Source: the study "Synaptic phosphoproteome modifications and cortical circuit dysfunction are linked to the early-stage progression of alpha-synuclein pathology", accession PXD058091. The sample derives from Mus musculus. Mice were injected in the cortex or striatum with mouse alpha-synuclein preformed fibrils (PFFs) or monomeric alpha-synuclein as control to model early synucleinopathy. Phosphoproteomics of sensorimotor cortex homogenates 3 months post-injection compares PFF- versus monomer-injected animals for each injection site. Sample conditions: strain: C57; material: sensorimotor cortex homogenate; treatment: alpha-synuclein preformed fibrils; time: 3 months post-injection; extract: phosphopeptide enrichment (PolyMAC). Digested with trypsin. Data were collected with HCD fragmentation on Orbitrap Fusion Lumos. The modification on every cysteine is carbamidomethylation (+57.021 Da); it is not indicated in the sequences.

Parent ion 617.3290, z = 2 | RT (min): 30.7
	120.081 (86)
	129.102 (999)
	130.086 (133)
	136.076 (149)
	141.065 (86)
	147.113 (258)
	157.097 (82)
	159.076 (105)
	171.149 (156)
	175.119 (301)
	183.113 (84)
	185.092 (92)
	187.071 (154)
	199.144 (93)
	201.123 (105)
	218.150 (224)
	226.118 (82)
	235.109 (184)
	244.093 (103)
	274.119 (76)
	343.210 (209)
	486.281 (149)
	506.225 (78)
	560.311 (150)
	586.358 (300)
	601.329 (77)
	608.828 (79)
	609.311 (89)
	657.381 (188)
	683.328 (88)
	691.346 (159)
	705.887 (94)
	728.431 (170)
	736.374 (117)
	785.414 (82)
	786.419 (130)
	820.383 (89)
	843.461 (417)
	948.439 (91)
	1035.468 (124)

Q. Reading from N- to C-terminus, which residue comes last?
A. It is lysine (K).

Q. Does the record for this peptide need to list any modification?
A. None.

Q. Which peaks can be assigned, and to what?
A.
147.113: y1 +K
218.150: y2 +A
586.358: y6
728.431: y8 +AA
843.461: y9 +D
486.281: y10++ +K
506.225: b4
129.102: y1-H2O
130.086: y1-NH3
201.123: y2-NH3
235.109: a2
120.081: immonium F

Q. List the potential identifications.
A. DFKDAAPSALAK
Match confidence: 99%
Lower-ranked matches: -